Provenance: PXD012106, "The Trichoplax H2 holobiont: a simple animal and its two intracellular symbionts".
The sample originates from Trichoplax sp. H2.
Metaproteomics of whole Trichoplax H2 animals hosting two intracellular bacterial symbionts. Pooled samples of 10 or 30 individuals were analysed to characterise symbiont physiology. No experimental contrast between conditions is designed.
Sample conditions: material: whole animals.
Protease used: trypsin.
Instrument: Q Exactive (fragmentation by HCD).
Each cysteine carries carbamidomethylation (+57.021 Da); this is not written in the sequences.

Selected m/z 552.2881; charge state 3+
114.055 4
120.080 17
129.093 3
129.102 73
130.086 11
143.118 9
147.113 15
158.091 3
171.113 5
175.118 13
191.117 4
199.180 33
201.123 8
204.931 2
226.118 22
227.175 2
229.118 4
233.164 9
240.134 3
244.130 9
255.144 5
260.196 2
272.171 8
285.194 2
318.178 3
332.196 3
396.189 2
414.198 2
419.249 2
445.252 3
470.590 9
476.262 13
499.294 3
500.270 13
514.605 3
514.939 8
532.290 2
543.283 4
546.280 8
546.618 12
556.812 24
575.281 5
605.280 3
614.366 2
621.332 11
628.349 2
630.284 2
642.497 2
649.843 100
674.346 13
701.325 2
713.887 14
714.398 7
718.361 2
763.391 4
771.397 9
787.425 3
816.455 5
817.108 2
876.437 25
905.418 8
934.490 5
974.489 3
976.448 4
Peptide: (ac)-ADKGEISQREINPR, probability 0.99
Modifications: acetylation on the N-terminus
Elemental formula: C68H115N23O25
Calculated mass: 1653.8434 Da
Error: -0.6 ppm
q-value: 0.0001
Protein: Band 7 domain-containing protein (TRIADDRAFT_63487, B3RKW0)
Protein positions: 2-15
Ions assigned:
b(1): 114.055
y(1)-17: 158.091
y(1): 175.118
y(2)-17: 255.144
y(2): 272.171
b(4)-18: 396.189
b(4): 414.198
y(12)(3+): 476.262
y(4): 499.294
y(8)(2+): 500.270
y(13)(3+): 514.605
precursor-18(3+): 546.280
precursor-17(3+): 546.618
y(9)(2+): 556.812
y(10)(2+): 621.332
y(11)(2+): 649.843
y(12)(2+): 713.887
y(13)(2+): 771.397